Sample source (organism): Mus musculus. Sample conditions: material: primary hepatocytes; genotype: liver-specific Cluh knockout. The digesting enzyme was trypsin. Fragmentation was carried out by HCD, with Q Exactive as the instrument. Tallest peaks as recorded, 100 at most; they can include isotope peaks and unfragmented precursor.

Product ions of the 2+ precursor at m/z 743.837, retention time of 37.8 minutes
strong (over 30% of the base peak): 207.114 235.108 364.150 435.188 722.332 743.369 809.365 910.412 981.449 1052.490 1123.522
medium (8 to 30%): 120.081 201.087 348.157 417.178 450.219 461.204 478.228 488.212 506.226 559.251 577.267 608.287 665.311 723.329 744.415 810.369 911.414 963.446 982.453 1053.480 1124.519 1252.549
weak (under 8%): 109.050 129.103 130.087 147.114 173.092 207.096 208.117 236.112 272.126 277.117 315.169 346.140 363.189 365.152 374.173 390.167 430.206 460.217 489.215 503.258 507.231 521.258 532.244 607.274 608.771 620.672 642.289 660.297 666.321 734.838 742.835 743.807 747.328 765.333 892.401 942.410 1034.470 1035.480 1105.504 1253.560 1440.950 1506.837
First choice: SFEAAATSGGSASSEK
Estimated probability: 99%
Calculated mass: 1485.6583 Da
Matched intensity: 85%
Cleavages seen: 13 of 15
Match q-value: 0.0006
Protein's organism: Mus musculus
Neutral mass: 1485.659 Da
Identified fragments: 120.081 immonium F, 129.103 y1-H2O, 130.087 y1-NH3, 147.114 y1, 173.092 int(AT), 201.087 int(EA), 207.114 a2, 208.117 a2 iso1, 235.108 b2, 236.112 b2 iso1, 272.126 int(EAA), 277.117 int(FE), 346.140 b3-H2O, 348.157 int(FEA), 363.189 y3, 364.150 b3, 365.152 b3 iso1, 417.178 b4-H2O, 435.188 b4, 450.219 y4, 478.228 a5, 488.212 b5-H2O, 489.215 b5-H2O iso1, 506.226 b5, 507.231 b5 iso1, 521.258 y5, 559.251 b6-H2O, 577.267 b6, 608.287 y6, 660.297 b7-H2O, 665.311 y7, 722.332 y8, 723.329 y8 iso1, 734.838 p-H2O++, 747.328 b8-H2O, 809.365 y9, 810.369 y9 iso1, 892.401 y10-H2O, 910.412 y10, 911.414 y10 iso1, 963.446 y11-H2O, 981.449 y11, 982.453 y11 iso1, 1034.470 y12-H2O, 1035.480 y12-H2O iso1, 1052.490 y12, 1105.504 y13-H2O, 1123.522 y13, 1124.519 y13 iso1